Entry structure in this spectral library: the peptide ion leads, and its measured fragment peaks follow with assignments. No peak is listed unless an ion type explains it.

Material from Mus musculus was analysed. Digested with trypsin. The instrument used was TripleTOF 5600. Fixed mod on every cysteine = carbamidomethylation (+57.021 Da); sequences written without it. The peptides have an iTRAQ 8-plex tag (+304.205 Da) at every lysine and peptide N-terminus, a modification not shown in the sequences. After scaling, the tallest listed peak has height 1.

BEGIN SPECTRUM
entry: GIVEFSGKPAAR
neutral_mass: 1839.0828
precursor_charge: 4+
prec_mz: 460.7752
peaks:
362.232; 1.000 = b1
475.315; 0.531 = b2
447.321; 0.331 = a2
414.245; 0.330 = y4
574.385; 0.159 = b3
175.117; 0.135 = y1
397.219; 0.122 = y4-NH3
1137.667; 0.111 = y8
703.430; 0.107 = b4
158.091; 0.066 = y1-NH3
1266.713; 0.064 = y9
240.133; 0.061 = internal-PAA
903.567; 0.050 = y6
577.357; 0.043 = internal-SGK
317.194; 0.039 = y3
300.166; 0.034 = y3-NH3
1248.701; 0.034 = y9-H2O
546.386; 0.029 = a3
990.599; 0.028 = y7
490.326; 0.023 = internal-GK
246.155; 0.022 = y2
724.429; 0.022 = internal-FSGK
159.102; 0.022 = y3(2+)
END SPECTRUM
Reliability: almost certain, 99%

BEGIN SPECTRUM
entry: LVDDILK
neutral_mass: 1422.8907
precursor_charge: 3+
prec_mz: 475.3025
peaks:
451.317; 1.000 = y1
418.296; 0.953 = b1
747.410; 0.784 = b4
564.401; 0.436 = y2
517.365; 0.175 = b2
390.296; 0.101 = a1
860.499; 0.088 = b5
330.131; 0.081 = internal-VDD
832.500; 0.054 = a5
END SPECTRUM
Reliability: highly likely, 95%

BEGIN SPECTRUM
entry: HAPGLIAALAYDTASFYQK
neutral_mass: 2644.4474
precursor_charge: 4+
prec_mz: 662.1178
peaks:
964.587; 1.000 = b7
1035.622; 0.853 = b8
136.076; 0.821 = immonium Y
513.306; 0.708 = b2
451.315; 0.608 = y1
442.264; 0.555 = b1
780.465; 0.511 = b5
752.469; 0.408 = a5
893.548; 0.401 = b6
865.550; 0.229 = a6
667.378; 0.225 = b4
579.376; 0.200 = y2
562.357; 0.190 = y2-NH3
742.438; 0.184 = y3
574.852; 0.182 = b9(2+)
414.271; 0.173 = a1
1219.739; 0.161 = b10
976.530; 0.151 = y5
217.082; 0.114 = internal-DT
185.128; 0.109 = internal-IA
235.105; 0.109 = internal-AY
110.071; 0.097 = immonium H
END SPECTRUM
Reliability: almost certain, 99%

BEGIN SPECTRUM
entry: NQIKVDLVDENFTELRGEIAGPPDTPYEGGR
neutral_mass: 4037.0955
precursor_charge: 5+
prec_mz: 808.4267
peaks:
678.326; 1.000 = y6
991.436; 0.928 = y9
779.380; 0.523 = y7
289.163; 0.490 = y3
547.306; 0.470 = b2
1306.782; 0.435 = b6
419.251; 0.397 = b1
973.428; 0.319 = y9-H2O
418.209; 0.273 = y4
581.275; 0.263 = y5
660.396; 0.263 = b3
1088.506; 0.215 = y10
2950.581; 0.205 = b21
136.074; 0.196 = immonium Y
1877.045; 0.194 = b11
155.081; 0.181 = internal-GP
127.086; 0.170 = internal-GP-CO
903.824; 0.169 = b18(3+)
876.384; 0.164 = y8-H2O
158.092; 0.150 = y1-NH3
175.118; 0.149 = y1
817.483; 0.149 = b9(2+)
894.399; 0.133 = y8
END SPECTRUM
Reliability: almost certain, 99%